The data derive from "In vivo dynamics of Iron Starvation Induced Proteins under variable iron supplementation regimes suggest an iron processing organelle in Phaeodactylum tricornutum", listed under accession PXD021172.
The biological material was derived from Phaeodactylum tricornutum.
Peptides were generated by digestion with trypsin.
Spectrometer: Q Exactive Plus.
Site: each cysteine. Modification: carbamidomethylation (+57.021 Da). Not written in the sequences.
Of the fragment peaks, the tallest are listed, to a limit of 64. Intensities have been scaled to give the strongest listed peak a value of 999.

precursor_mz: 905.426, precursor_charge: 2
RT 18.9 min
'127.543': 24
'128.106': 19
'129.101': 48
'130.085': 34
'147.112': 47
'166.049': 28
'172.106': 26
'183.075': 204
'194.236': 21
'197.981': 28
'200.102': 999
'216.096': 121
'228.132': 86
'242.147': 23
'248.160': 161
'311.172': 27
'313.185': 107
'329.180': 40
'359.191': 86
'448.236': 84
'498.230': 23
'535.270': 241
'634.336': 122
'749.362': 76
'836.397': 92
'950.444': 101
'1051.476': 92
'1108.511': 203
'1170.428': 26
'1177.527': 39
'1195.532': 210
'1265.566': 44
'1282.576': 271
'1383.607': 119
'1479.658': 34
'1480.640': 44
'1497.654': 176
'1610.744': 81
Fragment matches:
mz,ion
147.112,y1+ +K
248.160,y2+ +T
448.236,y4+ +AE
535.270,y5+ +S
634.336,y6+ +V
749.362,y7+ +D
836.397,y8+ +S
950.444,y9+ +N
1051.476,y10+ +T
1108.511,y11+ +G
1195.532,y12+ +S
1282.576,y13+ +S
1383.607,y14+ +T
1497.654,y15+ +N
1610.744,y16+ +I
200.102,b2+ +AQ
313.185,b3+ +I
129.101,y1-H2O+
130.085,y1-NH3+
359.191,y3-H2O+
1177.527,y12-H2O+
1479.658,y15-H2O+
1480.640,y15-NH3+
183.075,b2-NH3+
172.106,a2+
216.096,int. NT
228.132,int. IN
242.147,int. QI
311.172,int. INT-H2O
329.180,int. INT
Candidate sequences:
#1 AQINTSSGTNSDVSAETK | confident
PTMs: none; Formula: C71H120N22O33; Theoretical neutral mass: 1808.8388 Da; Cleavages seen: 15 of 17; Source protein: Uncharacterized protein (PHATRDRAFT_50175, B7GD72); Location: 407-424; Protein's organism: Phaeodactylum tricornutum; Measured neutral mass: 1808.837 Da; Order taken from the database: A1-Q2, A15-E16